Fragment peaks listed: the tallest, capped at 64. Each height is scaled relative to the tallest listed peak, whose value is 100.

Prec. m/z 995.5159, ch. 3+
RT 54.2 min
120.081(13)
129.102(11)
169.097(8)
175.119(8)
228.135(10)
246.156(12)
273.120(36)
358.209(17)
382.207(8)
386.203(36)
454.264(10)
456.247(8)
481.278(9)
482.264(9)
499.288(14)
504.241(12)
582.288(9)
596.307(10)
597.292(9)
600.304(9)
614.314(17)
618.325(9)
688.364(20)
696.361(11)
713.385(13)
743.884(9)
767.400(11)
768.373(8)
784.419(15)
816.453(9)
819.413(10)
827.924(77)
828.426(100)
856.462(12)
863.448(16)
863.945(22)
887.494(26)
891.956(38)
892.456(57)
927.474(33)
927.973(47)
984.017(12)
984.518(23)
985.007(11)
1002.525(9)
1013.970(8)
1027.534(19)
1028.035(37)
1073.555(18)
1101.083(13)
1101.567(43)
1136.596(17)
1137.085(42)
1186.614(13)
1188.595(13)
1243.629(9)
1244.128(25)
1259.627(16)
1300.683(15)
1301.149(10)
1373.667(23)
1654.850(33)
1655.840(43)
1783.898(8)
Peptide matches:
1) SANLLDVAFSLAGAPALNADADAKAIEEAR [secure]
Molecular formula: C129H210N36O45
Monoisotopic mass: 2983.5251 Da
Mass error: +0.3 ppm
Matched intensity: 83%
Bond coverage: 24 of 29
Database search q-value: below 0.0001
Neutral mass: 2983.526 Da
Peak assignments:
120.081(13) imm. F
129.102(11) unassigned
169.097(8) int AP
175.119(8) y1
228.135(10) int NL
246.156(12) y2
273.120(36) b3
358.209(17) a4
382.207(8) unassigned
386.203(36) b4
454.264(10) unassigned
456.247(8) int NLLD
481.278(9) b5-H2O
482.264(9) b5-NH3
499.288(14) b5
504.241(12) y4
582.288(9) int PALNAD
596.307(10) b6-H2O
597.292(9) b6-NH3
600.304(9) y5-NH3
614.314(17) b6
618.325(9) unassigned
688.364(20) y6
696.361(11) b7-NH3
713.385(13) b7
743.884(9) y14++
767.400(11) b8-NH3
768.373(8) unassigned
784.419(15) b8
816.453(9) y7
819.413(10) y16-NH3++
827.924(77) y16++
828.426(100) y16++ M+1
856.462(12) unassigned
863.448(16) y17++
863.945(22) y17++ M+1
887.494(26) y8
891.956(38) y18++
892.456(57) y18++ M+1
927.474(33) y19++
927.973(47) y19++ M+1
984.017(12) y20++
984.518(23) y9-H2O
985.007(11) unassigned
1002.525(9) y9
1013.970(8) unassigned
1027.534(19) y21++
1028.035(37) y21++ M+1
1073.555(18) y10
1101.083(13) unassigned
1101.567(43) unassigned
1136.596(17) y23++
1137.085(42) unassigned
1186.614(13) unassigned
1188.595(13) y11
1243.629(9) y25++
1244.128(25) y25++ M+1
1259.627(16) y12
1300.683(15) unassigned
1301.149(10) unassigned
1373.667(23) y13
1654.850(33) y16
1655.840(43) y16 M+1
1783.898(8) unassigned

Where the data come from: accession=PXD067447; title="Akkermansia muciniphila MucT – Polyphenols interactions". Sample: Akkermansia muciniphila ATCC BAA-835. Experimental condition: strain: MucT (ATCC BAA-835); material: cells; medium: basal medium; treatment: vehicle control; time: 12 h. Protease for the digest: trypsin. Mass spectrometer: Orbitrap Exploris 480. Fragmentation method: HCD.